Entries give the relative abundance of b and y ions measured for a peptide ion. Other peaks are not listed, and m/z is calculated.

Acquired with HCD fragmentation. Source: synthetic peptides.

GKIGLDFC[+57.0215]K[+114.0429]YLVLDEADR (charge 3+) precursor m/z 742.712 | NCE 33
175.1190	280	y1
186.1237	330	b2
290.1459	30	y2
299.2078	130	b3
356.2292	120	b4
361.1830	130	y3
469.3133	80	b5
490.2256	320	y4
567.2922	50	b9^2+
584.3402	120	b6
605.2526	450	y5
648.8239	80	b10^2+
668.3488	40	y10^2+
705.3659	80	b11^2+
718.3366	999	y6
731.4086	100	b7
817.4050	919	y7
891.4393	100	b8
930.4891	509	y8
964.4645	50	y15^2+
1021.0066	40	y16^2+
1093.5524	330	y9
1133.5771	60	b9
1296.6405	60	b10
1335.6903	80	y10

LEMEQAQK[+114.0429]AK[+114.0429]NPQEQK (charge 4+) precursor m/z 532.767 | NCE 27
147.1128	70	y1
243.1339	430	b2
275.1714	60	y2
315.1663	310	y5^2+
372.1878	30	y6^2+
374.1744	40	b3
404.2140	70	y3
476.2514	10	y10^3+
493.2567	70	y7^2+
499.9305	30	y11^3+
503.2170	60	b4
528.7753	130	y8^2+
532.9315	100	b12^3+
542.6166	20	y12^3+
585.6309	50	y13^3+
618.6318	10	b14^3+
629.3253	999	y5
631.2756	70	b5
649.8442	270	y9^2+
661.3181	20	b15^3+
672.3252	100	y15^3+
693.3457	30	b10^2+
702.3127	70	b6
713.8735	100	y10^2+
743.3682	180	y6
749.3920	260	y11^2+
813.4213	170	y12^2+
830.3713	40	b7
877.9426	160	y13^2+
985.5061	40	y7
1056.5432	30	y8
1143.5463	10	b9

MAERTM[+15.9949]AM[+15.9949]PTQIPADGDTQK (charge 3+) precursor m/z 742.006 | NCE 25
203.0849	10	b2
376.2191	20	y3
404.1780	40	b7^2+
416.1958	360	y8^2+
472.7378	30	y9^2+
477.6957	120	b8^2+
488.2286	10	b4
526.2221	20	b9^2+
548.2675	40	y5
576.7460	110	b10^2+
635.8173	150	y12^2+
640.7752	290	b11^2+
663.2944	50	y6
697.3173	430	b12^2+
709.3350	20	y13^2+
734.3315	40	y7
807.3488	40	b7
831.3843	999	y8
944.4683	110	y9
954.3842	290	b8
1072.5270	60	y10
1152.4846	30	b10
1270.6273	70	y12
1280.5432	60	b11
1393.6272	120	b12

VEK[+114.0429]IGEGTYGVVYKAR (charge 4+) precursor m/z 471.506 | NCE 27
175.1190	50	y1
229.1183	340	b2
236.1317	50	b3^2+
246.1561	60	y2
269.1608	60	y4^2+
318.6950	120	y5^2+
319.1835	60	y8^3+
352.8661	60	y9^3+
368.2292	40	y6^2+
374.2510	150	y3
385.7058	60	b6^2+
396.7400	370	y7^2+
471.2562	430	b3
471.5893	40	y13^3+
478.2716	699	y8^2+
528.7955	170	y9^2+
537.3143	470	y4
552.3019	250	y14^3+
557.3062	999	y10^2+
570.3017	150	b15^3+
584.3402	120	b4
595.3161	50	y15^3+
621.8275	220	y11^2+
636.3828	519	y5
650.3383	819	y12^2+
706.8802	200	y13^2+
735.4512	120	y6
770.4043	190	b6
792.4727	420	y7
955.5359	140	y8
1113.6051	30	y10
1148.5582	30	b10

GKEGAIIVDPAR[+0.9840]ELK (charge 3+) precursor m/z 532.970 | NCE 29
147.1128	40	y1
186.1237	80	b2
260.1969	60	y2
278.6581	10	b6^2+
315.1663	30	b3
335.2001	80	b7^2+
357.7109	679	y6^2+
372.1878	30	b4
384.7343	40	b8^2+
389.2395	60	y3
415.2243	150	y7^2+
442.2478	20	b9^2+
443.2249	100	b5
464.7585	20	y8^2+
546.3246	60	y4
556.3090	849	b6
617.3617	90	y5
669.3930	999	b7
714.4145	999	y6
768.4614	110	b8
829.4414	529	y7
883.4883	210	b9
928.5098	220	y8
1041.5939	20	y9

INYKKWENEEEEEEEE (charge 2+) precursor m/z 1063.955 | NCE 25
148.0604	110	y1
228.1343	200	b2
391.1976	100	b3
406.1456	70	y3
535.1882	100	y4
647.3875	120	b5
664.2308	110	y5
732.3437	100	b11^2+
796.8650	150	b12^2+
833.4669	140	b6
861.3863	529	b13^2+
925.9076	669	b14^2+
950.3920	110	y14^2+
962.5094	160	b7
990.4289	999	b15^2+
1076.5524	90	b8
1205.5950	130	b9
1334.6376	80	b10
1463.6802	110	b11

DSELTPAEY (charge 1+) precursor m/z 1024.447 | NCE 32
182.0812	50	y1
203.0663	70	b2
311.1237	170	y2
332.1089	380	b3
382.1609	100	y3
445.1929	140	b4
479.2137	999	y4
546.2406	170	b5
580.2613	160	y5
714.3304	20	b7

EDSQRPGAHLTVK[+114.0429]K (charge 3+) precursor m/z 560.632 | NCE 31
147.1128	130	y1
245.0768	100	b2
389.2507	330	y2
420.2585	250	y6^2+
421.1936	50	b8^2+
488.3191	200	y3
489.7230	999	b9^2+
532.8142	240	y9^2+
546.2651	280	b10^2+
589.3668	889	y4
596.7889	160	b11^2+
610.8647	120	y10^2+
616.2686	100	b5
646.3231	90	b12^2+
674.8940	90	y11^2+
702.4509	669	y5
718.4100	589	y12^2+
767.3920	220	b13^2+
775.9235	310	y13^2+
841.3799	400	b8
978.4388	110	b9